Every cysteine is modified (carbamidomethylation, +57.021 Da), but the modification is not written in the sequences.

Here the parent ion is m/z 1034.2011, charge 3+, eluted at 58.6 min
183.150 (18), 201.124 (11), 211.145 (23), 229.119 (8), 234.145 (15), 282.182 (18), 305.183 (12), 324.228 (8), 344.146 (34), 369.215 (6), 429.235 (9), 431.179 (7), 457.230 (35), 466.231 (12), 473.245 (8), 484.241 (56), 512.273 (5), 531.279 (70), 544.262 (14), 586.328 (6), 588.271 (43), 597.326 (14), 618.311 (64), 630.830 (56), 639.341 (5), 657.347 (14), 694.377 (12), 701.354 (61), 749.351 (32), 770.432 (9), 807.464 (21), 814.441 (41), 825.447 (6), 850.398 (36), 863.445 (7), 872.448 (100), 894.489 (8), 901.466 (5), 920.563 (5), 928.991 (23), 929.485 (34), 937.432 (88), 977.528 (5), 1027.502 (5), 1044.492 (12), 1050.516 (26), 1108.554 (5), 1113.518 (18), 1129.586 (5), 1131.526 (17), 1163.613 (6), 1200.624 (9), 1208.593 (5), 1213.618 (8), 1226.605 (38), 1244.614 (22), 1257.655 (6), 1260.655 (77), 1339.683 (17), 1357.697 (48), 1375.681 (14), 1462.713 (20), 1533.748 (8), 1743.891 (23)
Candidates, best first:
1. DLDLMLLDDSLLPLASDPLLSTMSPEASK, probability 99%
Mods: none; Monoisotopic mass: 3099.5607 Da; Precursor mass error: +6.7 ppm; Backbone bonds with an ion: 22 of 28; Order not shown by the fragments: D1-L2, P13-L14, P18-L19, P25-E26, S28-K29
Peak assignments:
183.150 18 LP-CO internal
201.124 11 a2+
211.145 23 LP internal
229.119 8 b2+
234.145 15 y2+
282.182 18 PLA internal
305.183 12 y3+
324.228 8 LLP internal
344.146 34 b3+
369.215 6 PLAS internal
429.235 9 a4+
431.179 7 LDDS internal
457.230 35 b4+
466.231 12 ?
473.245 8 LDLM internal
484.241 56 PLASD internal
512.273 5 ?
531.279 70 y5+
544.262 14 ?
586.328 6 ?
588.271 43 b5+
597.326 14 ?
618.311 64 y6+
630.830 56 y12++
639.341 5 ?
657.347 14 ?
694.377 12 ?
701.354 61 b6+
749.351 32 y7+
770.432 9 ?
807.464 21 ?
814.441 41 b7+
825.447 6 ?
850.398 36 y8+
863.445 7 y17-H2O++
872.448 100 y17++
894.489 8 ?
901.466 5 ?
920.563 5 ?
928.991 23 y18++
929.485 34 y18++ 13C
937.432 88 y9+
977.528 5 ?
1027.502 5 ?
1044.492 12 b9+
1050.516 26 y10+
1108.554 5 ?
1113.518 18 b10-H2O+
1129.586 5 ?
1131.526 17 b10+
1163.613 6 ?
1200.624 9 y23++
1208.593 5 ?
1213.618 8 ?
1226.605 38 b11-H2O+
1244.614 22 b11+
1257.655 6 ?
1260.655 77 y12+
1339.683 17 b12-H2O+
1357.697 48 b12+
1375.681 14 y13+
1462.713 20 y14+
1533.748 8 y15+
1743.891 23 y17+

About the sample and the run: The sample was prepared from Homo sapiens. Protease used: trypsin. Fragmentation type: HCD.